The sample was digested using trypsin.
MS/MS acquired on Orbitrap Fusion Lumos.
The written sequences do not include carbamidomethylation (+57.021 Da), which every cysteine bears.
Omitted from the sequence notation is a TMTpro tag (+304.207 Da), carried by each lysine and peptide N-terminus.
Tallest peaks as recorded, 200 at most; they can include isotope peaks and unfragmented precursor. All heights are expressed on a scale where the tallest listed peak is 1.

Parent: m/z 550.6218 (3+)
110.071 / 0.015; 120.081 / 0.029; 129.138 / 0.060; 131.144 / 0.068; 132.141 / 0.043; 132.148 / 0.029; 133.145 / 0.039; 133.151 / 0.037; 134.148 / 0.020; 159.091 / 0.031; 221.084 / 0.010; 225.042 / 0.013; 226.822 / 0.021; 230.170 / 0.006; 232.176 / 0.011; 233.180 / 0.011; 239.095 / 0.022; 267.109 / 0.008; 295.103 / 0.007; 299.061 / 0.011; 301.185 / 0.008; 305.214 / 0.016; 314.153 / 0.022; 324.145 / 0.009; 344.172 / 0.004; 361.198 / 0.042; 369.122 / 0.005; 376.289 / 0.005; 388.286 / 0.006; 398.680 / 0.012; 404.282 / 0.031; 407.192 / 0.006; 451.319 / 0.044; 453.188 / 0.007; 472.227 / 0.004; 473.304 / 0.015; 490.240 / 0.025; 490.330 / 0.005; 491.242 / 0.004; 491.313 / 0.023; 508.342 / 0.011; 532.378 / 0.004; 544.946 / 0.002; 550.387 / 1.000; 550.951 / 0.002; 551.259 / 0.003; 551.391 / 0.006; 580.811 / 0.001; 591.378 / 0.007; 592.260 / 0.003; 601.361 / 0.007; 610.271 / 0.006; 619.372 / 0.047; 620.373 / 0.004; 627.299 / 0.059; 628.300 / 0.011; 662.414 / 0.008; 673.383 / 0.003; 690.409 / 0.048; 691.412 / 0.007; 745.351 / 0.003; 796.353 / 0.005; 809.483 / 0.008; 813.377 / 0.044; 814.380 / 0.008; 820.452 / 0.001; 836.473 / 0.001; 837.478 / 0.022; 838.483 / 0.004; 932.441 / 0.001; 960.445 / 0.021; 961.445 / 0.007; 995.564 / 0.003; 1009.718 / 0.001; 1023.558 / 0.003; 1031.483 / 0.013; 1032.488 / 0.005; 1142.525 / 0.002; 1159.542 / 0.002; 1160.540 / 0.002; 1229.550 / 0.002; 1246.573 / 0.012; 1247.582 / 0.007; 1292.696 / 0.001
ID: VSQAFWHEWR
Reliability: confident
Chemical formula: C72[13C]7H109N19[15N]2O18
Calculated monoisotopic mass: 1648.8435 Da
Precursor error: +0.0 ppm
Cleavages seen: 8 of 9
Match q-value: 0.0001
Matched peaks:
110.071 → imm H
120.081 → imm F
129.138 → reporter ion
131.144 → reporter ion
132.141 → reporter ion
132.148 → reporter ion
133.145 → reporter ion
133.151 → reporter ion
134.148 → reporter ion
159.091 → imm W
267.109 → int. HE
305.214 → cleaved tag
314.153 → y4 2+
324.145 → int. WH
344.172 → y2-NH3
361.198 → y2
376.289 → a1
398.680 → y5-NH3 2+
404.282 → b1
407.192 → y5 2+
453.188 → int. WHE
472.227 → y3-H2O
473.304 → b2-H2O
490.240 → y3
491.242 → y3 M+1
491.313 → b2
544.946 → p-NH3 3+
580.811 → b7 2+
591.378 → a3
601.361 → b3-H2O
610.271 → y4-NH3
619.372 → b3
620.373 → b3 M+1
627.299 → y4
628.300 → y4 M+1
662.414 → a4
673.383 → b4-NH3
690.409 → b4
691.412 → b4 M+1
796.353 → y5-NH3
809.483 → a5
813.377 → y5
814.380 → y5 M+1
820.452 → b5-NH3
837.478 → b5
838.483 → b5 M+1
960.445 → y6
961.445 → y6 M+1
995.564 → a6
1023.558 → b6
1031.483 → y7
1032.488 → y7 M+1
1142.525 → y8-NH3
1159.542 → y8
1160.540 → y8 M+1
1229.550 → y9-NH3
1246.573 → y9
1247.582 → y9 M+1